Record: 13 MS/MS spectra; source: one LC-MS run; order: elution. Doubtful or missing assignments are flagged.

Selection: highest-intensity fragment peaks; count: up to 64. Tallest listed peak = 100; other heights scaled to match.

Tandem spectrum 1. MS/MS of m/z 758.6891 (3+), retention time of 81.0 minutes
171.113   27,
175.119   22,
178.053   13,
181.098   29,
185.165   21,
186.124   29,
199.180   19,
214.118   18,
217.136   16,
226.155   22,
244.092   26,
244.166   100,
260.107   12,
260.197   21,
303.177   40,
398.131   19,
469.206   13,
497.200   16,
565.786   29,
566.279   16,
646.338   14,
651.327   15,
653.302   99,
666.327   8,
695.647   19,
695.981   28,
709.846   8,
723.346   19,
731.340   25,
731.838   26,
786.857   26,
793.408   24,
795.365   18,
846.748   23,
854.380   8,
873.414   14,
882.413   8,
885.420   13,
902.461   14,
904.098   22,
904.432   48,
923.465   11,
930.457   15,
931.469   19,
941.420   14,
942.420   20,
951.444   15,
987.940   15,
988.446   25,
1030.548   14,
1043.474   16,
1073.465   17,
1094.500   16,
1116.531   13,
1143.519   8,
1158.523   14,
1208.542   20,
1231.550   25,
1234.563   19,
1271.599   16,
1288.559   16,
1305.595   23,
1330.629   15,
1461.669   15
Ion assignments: y1 (175.12) | y2 (303.18) | y7 (902.46) | y9^2 (565.79) | y14^2 (882.41) | b10 (1143.52) | y14-H2O^2 (873.41) | y15-NH3^2 (942.42)
Best match: AAMVHEIEFDPMKENLDQR selected as M+1 [possible, 50%]; AAMVHEIEFDPMKEN[+0.9840]LDQR [unlikely, 15%]

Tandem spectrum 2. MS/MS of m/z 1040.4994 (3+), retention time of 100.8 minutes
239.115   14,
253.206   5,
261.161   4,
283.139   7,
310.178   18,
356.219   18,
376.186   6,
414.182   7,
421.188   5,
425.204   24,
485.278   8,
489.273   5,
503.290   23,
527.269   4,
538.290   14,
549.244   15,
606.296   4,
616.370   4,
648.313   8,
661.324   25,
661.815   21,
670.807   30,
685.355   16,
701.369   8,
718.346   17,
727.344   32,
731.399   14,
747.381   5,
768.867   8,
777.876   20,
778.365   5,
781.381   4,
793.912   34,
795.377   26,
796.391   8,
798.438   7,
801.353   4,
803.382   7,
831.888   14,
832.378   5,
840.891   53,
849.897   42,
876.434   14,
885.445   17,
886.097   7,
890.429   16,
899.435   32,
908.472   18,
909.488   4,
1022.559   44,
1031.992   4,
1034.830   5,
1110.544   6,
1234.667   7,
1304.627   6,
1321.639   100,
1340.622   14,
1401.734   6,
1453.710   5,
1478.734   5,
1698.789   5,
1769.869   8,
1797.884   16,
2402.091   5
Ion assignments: y3 (421.19) | y4 (549.24) | y5 (648.31) | y6 (795.38) | y7 (908.47) | y9 (1110.54) | y11 (1321.64) | y11^2 (661.32) | b2 (239.12) | b11^2 (606.30) | b12 (1340.62) | b12^2 (670.81) | b13 (1453.71) | b13^2 (727.34) | b14^2 (777.88) | b16 (1698.79) | b16^2 (849.90) | b17 (1797.88) | b17^2 (899.44) | y6-NH3 (778.37) | y11-NH3 (1304.63) | b12-H2O^2 (661.82) | b13-H2O^2 (718.35) | b14-H2O^2 (768.87) | b16-H2O^2 (840.89) | b17-H2O^2 (890.43) | b20-NH3^2 (1031.99) | a17 (1769.87) | int. IF (261.16) | int. PNA (283.14) | int. IEL (356.22) | int. PNAM (414.18) | int. PNAMI (527.27)
Best match: HTISDRDGESIELTSGVPNAMIFVQNC[+57.0215]K selected as M+1 [probable, 90%]
Backbone bonds with an ion: 13 of 27
Protein's organism: Nematostella vectensis

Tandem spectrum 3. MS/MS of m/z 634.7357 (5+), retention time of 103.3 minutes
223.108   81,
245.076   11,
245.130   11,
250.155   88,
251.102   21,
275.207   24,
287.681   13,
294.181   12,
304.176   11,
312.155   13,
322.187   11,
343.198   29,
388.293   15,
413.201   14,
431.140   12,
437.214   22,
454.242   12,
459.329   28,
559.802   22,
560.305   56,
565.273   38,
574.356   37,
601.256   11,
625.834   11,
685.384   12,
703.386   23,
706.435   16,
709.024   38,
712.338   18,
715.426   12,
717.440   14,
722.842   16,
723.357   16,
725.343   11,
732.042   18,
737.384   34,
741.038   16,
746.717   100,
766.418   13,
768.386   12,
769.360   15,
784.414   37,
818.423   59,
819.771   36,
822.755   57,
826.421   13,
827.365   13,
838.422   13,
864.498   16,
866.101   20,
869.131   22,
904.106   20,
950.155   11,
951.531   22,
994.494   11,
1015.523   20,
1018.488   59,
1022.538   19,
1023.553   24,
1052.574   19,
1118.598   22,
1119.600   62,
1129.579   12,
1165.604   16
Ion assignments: y2 (275.21) | y3 (388.29) | y4 (459.33) | y5 (574.36) | y5^2 (287.68) | y7 (818.42) | y20^3 (819.77) | b3 (322.19) | b4 (437.21) | b5 (565.27) | b6 (712.34) | b17^3 (709.02) | b18^3 (746.72) | b19^3 (784.41) | b20^3 (822.76) | b22^3 (904.11) | y6-H2O (685.38) | y6-H2O^2 (343.20) | b3-H2O (304.18) | int. DE (245.08) | int. DEDA (431.14)
Best match: HALDQFC[+57.0215]QFLWRPRPATLLDEDAIKK selected as M+1 [confident, 98%]
Backbone bonds with an ion: 12 of 25
Protein's organism: Nematostella vectensis

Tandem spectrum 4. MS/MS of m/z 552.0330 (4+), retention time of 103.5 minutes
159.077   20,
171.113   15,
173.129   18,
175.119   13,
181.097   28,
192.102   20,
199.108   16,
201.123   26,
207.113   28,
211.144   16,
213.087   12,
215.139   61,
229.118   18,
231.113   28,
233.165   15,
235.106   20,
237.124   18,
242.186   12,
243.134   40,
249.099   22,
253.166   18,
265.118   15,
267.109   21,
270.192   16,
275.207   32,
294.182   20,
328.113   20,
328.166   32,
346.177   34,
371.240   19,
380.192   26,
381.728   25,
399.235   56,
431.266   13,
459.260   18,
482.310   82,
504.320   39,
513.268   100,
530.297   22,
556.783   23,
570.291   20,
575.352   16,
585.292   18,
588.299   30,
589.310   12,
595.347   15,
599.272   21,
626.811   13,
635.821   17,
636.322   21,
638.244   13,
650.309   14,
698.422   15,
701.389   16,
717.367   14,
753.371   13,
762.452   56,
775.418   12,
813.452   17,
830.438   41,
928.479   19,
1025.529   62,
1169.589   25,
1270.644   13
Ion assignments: y2 (275.21) | y5 (698.42) | y6 (813.45) | y7 (928.48) | y8 (1025.53) | y8^2 (513.27) | y9^2 (556.78) | y10 (1169.59) | y10^2 (585.29) | y11 (1270.64) | y11^2 (635.82) | b5 (588.30) | b6 (701.39) | y11-H2O^2 (626.81) | b5-H2O (570.29) | int. PDD (328.11) | int. PDDFY (638.24) | y11^2 M+1 (636.32)
Best match: LE[+14.0157]PSFIAYTGSPDDFYIKK [unlikely, 35%]

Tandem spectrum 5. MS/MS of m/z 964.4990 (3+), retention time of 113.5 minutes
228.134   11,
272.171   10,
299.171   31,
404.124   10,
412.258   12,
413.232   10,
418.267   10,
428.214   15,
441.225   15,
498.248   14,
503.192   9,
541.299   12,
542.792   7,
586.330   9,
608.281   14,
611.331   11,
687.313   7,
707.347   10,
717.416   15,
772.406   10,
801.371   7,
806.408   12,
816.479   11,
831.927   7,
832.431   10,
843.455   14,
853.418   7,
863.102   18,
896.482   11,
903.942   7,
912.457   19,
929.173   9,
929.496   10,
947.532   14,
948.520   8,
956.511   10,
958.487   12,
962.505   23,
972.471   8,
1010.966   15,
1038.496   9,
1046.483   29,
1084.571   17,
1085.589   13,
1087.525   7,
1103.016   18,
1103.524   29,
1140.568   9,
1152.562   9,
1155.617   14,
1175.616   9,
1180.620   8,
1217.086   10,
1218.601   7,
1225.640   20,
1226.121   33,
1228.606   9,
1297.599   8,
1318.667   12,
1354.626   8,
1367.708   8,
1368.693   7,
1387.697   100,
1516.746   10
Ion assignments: y4 (418.27) | y7 (717.42) | y8 (816.48) | y9 (947.53) | y10 (1084.57) | y10^2 (542.79) | y11 (1155.62) | y12 (1318.67) | y15^2 (831.93) | y20^2 (1140.57) | y22^2 (1225.64) | y23^3 (863.10) | b4 (441.23) | b5 (498.25) | b6 (611.33) | b8 (853.42) | b11 (1228.61) | b16^2 (903.94) | b17^2 (972.47) | b19^2 (1087.53) | y9-H2O (929.50) | y22-NH3^2 (1217.09) | a4 (413.23) | precursor-NH3^3 (958.49) | int. GIQ (299.17) | y15^2 M+1 (832.43)
Best match: GVFHGIQNFLDSEKYAHMVGLETGLK selected as M+1 [probable, 90%]
Backbone bonds with an ion: 13 of 25
Protein's organism: Nematostella vectensis

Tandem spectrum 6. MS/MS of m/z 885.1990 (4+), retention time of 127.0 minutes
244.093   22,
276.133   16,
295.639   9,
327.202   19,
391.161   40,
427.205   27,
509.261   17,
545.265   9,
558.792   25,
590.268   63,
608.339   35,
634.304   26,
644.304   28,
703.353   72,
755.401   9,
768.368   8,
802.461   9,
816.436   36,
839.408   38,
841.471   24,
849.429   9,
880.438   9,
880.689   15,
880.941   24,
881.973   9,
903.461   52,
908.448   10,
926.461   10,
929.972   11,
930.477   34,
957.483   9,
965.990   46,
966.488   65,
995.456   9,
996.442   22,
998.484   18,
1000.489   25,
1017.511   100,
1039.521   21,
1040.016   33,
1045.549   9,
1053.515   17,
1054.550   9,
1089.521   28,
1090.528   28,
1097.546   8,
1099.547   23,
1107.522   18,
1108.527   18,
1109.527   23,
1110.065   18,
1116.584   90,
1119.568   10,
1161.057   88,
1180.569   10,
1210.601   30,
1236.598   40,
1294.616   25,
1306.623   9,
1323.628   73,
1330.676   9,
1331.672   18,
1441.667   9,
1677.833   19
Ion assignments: y3 (427.21) | y4 (590.27) | y4^2 (295.64) | y5 (703.35) | y6 (816.44) | y7 (903.46) | y8 (1017.51) | y8^2 (509.26) | y9 (1116.58) | y9^2 (558.79) | y10^2 (608.34) | y11 (1330.68) | y16^2 (929.97) | b8 (926.46) | b9 (1089.52) | b9^2 (545.27) | b10 (1236.60) | b11 (1323.63) | b14 (1677.83) | b14^2 (839.41) | b17^2 (965.99) | b18^2 (1039.52) | b20^2 (1161.06) | b21^2 (1210.60) | y8-NH3 (1000.49) | y9-NH3 (1099.55) | b8-H2O (908.45) | b11-NH3 (1306.62) | b17-NH3^2 (957.48) | precursor-NH3^4 (880.44) | int. DQ (244.09) | int. FQ (276.13) | int. FQD (391.16) | int. PGVFQD (644.30) | precursor-NH3^4 M+1 (880.69) | precursor-NH3^4 M+2 (880.94) | y16^2 M+1 (930.48) | b17^2 M+1 (966.49) | b18^2 M+1 (1040.02) | b9 M+1 (1090.53) | y11 M+1 (1331.67)
Best match: ALDQIRDNYFSPKEPGVFQDVVNSLLYHDR selected as M+2 [confident, 99%]
Backbone bonds with an ion: 16 of 29
Protein's organism: Nematostella vectensis

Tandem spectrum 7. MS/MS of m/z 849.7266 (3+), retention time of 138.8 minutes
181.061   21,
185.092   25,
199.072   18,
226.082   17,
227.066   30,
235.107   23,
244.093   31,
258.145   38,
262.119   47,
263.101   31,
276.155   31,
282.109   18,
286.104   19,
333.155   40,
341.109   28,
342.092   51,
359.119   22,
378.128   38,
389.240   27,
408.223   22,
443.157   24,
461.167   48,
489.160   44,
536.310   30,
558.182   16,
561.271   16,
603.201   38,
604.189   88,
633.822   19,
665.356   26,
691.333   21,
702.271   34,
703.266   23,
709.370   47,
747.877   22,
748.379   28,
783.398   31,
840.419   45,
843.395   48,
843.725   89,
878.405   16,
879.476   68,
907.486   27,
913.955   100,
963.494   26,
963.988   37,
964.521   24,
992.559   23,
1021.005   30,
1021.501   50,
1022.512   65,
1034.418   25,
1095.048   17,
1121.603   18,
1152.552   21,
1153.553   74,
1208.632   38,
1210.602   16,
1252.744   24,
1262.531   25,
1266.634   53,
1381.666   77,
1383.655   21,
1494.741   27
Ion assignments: y2 (276.16) | y3 (389.24) | y4 (536.31) | y5 (665.36) | y7 (907.49) | y8 (1022.51) | y9 (1153.55) | y10 (1266.63) | y10^2 (633.82) | y11 (1381.67) | y11^2 (691.33) | y12 (1494.74) | y12^2 (747.88) | y13^2 (783.40) | y14^2 (840.42) | y15^2 (913.96) | y16^2 (963.49) | y17^2 (1021.01) | b2 (244.09) | b3 (359.12) | y2-H2O (258.15) | b2-H2O (226.08) | b2-NH3 (227.07) | b3-H2O (341.11) | b3-NH3 (342.09) | b4-NH3 (489.16) | b5-H2O (603.20) | b5-NH3 (604.19) | b6-H2O (702.27) | b6-NH3 (703.27) | b9-H2O (1034.42) | b11-H2O (1262.53) | precursor-H2O^3 (843.40) | precursor-NH3^3 (843.73) | int. DF-CO (235.11) | int. FN (262.12) | int. DF (263.10) | int. FNA (333.16) | int. DDF (378.13) | y12^2 M+1 (748.38) | y16^2 M+1 (963.99) | y17^2 M+1 (1021.50)
Best match: QDDFDVFNALDLMDNKEFLEK selected as M+1 [probable, 90%]
Backbone bonds with an ion: 17 of 20
Protein's organism: Nematostella vectensis

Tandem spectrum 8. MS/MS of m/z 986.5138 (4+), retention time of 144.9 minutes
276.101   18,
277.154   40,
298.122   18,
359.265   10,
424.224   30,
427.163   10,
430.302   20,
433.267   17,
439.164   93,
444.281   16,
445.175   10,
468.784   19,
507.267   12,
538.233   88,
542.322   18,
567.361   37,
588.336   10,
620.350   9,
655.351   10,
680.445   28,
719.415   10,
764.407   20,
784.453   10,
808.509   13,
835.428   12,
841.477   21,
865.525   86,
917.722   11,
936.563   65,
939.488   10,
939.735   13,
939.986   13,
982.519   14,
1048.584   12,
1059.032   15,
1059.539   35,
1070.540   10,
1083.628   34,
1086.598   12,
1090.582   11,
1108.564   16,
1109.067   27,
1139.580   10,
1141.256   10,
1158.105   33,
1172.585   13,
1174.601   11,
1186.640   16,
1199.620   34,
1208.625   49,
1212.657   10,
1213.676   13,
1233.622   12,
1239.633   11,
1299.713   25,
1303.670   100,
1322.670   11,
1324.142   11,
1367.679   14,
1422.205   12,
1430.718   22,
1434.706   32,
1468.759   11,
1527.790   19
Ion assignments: y3 (359.27) | y4 (430.30) | y5 (567.36) | y6 (680.45) | y7 (808.51) | y8 (865.53) | y8^2 (433.27) | y9 (936.56) | y9^2 (468.78) | y10 (1083.63) | y10^2 (542.32) | y12 (1299.71) | y14 (1527.79) | y14^2 (764.41) | y18^2 (982.52) | y18^3 (655.35) | b2 (277.15) | b3 (424.22) | b8 (1139.58) | b10 (1367.68) | b17^2 (1059.03) | b18^2 (1108.56) | b19^2 (1158.11) | b20^2 (1208.63) | b22^2 (1322.67) | b20-H2O^2 (1199.62) | b24-NH3^2 (1422.21) | int. PMSE (445.18) | b17^2 M+1 (1059.54) | b18^2 M+1 (1109.07)
Best match: YIFVNWK[+57.0215]MVEVLAEEAHVVTPMSEFAGQIHAIVK [possible, 55%]; YIFVNWKM[+57.0215]VEVLAEEAHVVTPMSEFAGQIHAIVK [unlikely, 10%]

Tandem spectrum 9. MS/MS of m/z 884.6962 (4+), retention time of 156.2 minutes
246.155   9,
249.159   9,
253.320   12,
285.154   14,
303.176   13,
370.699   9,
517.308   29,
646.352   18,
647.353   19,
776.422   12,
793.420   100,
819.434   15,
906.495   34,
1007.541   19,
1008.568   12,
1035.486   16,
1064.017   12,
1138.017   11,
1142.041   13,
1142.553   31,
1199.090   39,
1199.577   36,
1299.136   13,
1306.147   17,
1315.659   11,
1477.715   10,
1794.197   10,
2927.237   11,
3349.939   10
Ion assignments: y2 (246.16) | y3 (303.18) | y5 (517.31) | y6 (646.35) | y7 (793.42) | y8 (906.50) | y9 (1007.54) | b3 (285.15) | b21^2 (1142.04) | y6 M+1 (647.35) | b21^2 M+1 (1142.55)
Best match: NVATVGGNLMLTHDHPYFLSDLMTIFETIGAR selected as M+2 [probable, 85%]
Backbone bonds with an ion: 9 of 31
Protein's organism: Nematostella vectensis

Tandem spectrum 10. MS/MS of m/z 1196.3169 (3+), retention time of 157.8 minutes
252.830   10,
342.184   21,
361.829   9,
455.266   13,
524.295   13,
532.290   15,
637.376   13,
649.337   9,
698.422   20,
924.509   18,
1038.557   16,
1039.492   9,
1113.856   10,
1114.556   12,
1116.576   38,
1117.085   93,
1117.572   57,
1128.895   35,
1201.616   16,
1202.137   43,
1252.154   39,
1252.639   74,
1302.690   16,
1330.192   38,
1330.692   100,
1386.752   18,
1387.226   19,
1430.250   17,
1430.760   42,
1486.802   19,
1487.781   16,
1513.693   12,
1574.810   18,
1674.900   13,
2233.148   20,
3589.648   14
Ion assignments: y6 (698.42) | y8 (924.51) | y9 (1038.56) | y14 (1574.81) | y21^2 (1116.58) | y23^2 (1201.62) | y24^2 (1252.15) | y26^2 (1330.19) | y27^2 (1386.75) | y28^2 (1430.25) | y29^2 (1486.80) | int. IPM (342.18) | int. IPMI (455.27) | y21^2 M+1 (1117.09) | y26^2 M+1 (1330.69) | y28^2 M+1 (1430.76)
Best match: ASIPMILSLGVTGLPFAGADVGGFFKNPEPELLAR selected as M+2 [probable, 90%]
Backbone bonds with an ion: 11 of 34
Protein's organism: Nematostella vectensis

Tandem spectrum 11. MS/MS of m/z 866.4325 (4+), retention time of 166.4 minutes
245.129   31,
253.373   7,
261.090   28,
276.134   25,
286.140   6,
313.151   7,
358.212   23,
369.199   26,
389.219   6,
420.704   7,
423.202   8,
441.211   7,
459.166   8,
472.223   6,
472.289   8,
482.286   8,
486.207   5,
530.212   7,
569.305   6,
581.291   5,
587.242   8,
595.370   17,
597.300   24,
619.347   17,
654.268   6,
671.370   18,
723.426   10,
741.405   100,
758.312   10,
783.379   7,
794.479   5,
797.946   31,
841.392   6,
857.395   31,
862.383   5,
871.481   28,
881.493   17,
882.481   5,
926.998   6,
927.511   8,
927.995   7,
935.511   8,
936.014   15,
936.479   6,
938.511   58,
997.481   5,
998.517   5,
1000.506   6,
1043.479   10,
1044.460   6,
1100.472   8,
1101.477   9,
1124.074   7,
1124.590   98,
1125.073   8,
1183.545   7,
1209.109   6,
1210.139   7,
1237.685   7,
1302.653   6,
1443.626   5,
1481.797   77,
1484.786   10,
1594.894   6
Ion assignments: y3 (369.20) | y4 (482.29) | y5 (595.37) | y6 (723.43) | y7 (794.48) | y8 (881.49) | y9 (938.51) | y10 (1124.59) | y11 (1237.69) | y11^2 (619.35) | y13 (1481.80) | y13^2 (741.41) | y14 (1594.89) | y14^2 (797.95) | y15^2 (871.48) | y16^2 (935.51) | y19^2 (1124.07) | y21^2 (1209.11) | b2 (261.09) | b5 (486.21) | b8 (758.31) | b9 (857.40) | b10 (1043.48) | b11 (1100.47) | b14 (1443.63) | y7-NH3^2 (389.22) | y16-NH3^2 (927.00) | int. PF (245.13) | int. FQ (276.13) | int. GLD (286.14) | int. PAGS (313.15) | int. FLP (358.21) | int. FQF (423.20) | int. PAGSQ (441.21) | int. WGLD (472.22) | y16^2 M+1 (936.01) | b11 M+1 (1101.48)
Best match: MEPAGSQGVWGLDDFQFLPFIWGSAQLIGHR selected as M+3 [confident, 99%]
Backbone bonds with an ion: 21 of 30
Protein's organism: Nematostella vectensis

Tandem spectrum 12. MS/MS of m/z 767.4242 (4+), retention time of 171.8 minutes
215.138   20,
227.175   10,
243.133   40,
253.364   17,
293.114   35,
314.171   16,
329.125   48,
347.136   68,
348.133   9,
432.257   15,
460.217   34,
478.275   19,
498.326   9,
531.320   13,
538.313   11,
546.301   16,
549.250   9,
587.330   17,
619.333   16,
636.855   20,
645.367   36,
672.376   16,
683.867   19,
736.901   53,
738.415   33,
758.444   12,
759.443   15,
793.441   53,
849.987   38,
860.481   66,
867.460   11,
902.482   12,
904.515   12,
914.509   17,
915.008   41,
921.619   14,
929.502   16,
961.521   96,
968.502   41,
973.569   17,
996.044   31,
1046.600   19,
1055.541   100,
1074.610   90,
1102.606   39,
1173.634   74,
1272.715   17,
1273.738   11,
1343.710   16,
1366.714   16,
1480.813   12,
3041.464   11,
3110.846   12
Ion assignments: y3 (432.26) | y4 (531.32) | y6 (759.44) | y7 (860.48) | y8 (973.57) | y9 (1102.61) | y10 (1173.63) | y10^2 (587.33) | y11 (1272.72) | y11^2 (636.86) | y12^2 (672.38) | y13^2 (736.90) | y14^2 (793.44) | y15^2 (849.99) | y16^2 (914.51) | y17^2 (996.04) | b8 (904.52) | b9 (961.52) | b10 (1074.61) | b11^2 (619.33) | b12 (1366.71) | b12^2 (683.87) | y8-H2O^2 (478.28) | int. IT (215.14) | int. II (227.18) | int. EI (243.13) | int. YE (293.11) | int. IEA (314.17) | y16^2 M+1 (915.01)
Best match: VAFRPLYGGLYEIIEAVAEITEVVKER selected as M+2 [confident, 99%]
Backbone bonds with an ion: 16 of 26
Protein's organism: Nematostella vectensis

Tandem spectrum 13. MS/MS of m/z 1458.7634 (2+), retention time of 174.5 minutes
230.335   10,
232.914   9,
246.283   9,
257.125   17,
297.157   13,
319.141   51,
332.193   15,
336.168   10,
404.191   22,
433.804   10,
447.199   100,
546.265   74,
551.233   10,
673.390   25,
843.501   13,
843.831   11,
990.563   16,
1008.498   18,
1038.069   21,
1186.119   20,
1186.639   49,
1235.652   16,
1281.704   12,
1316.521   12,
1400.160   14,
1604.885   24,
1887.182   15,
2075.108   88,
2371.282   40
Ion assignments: y3 (332.19) | y6 (673.39) | y8 (843.50) | y9 (990.56) | y11 (1281.70) | y14 (1604.89) | y19 (2075.11) | y19^2 (1038.07) | y22 (2371.28) | y22^2 (1186.12) | y23^2 (1235.65) | b2 (319.14) | b3 (447.20) | b4 (546.27) | int. QQ (257.13) | int. PAQ (297.16)
Best match: [+43.0058]-FQQVPAQPGQTSPLLQYFGILLDQGK [possible, 40%]

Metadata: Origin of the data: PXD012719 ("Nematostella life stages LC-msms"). Source species: Nematostella vectensis. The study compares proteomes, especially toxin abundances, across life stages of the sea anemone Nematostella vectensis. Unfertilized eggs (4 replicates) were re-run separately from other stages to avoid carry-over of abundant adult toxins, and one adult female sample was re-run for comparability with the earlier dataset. Digestion protease: trypsin. Data were collected with HCD fragmentation on Q Exactive.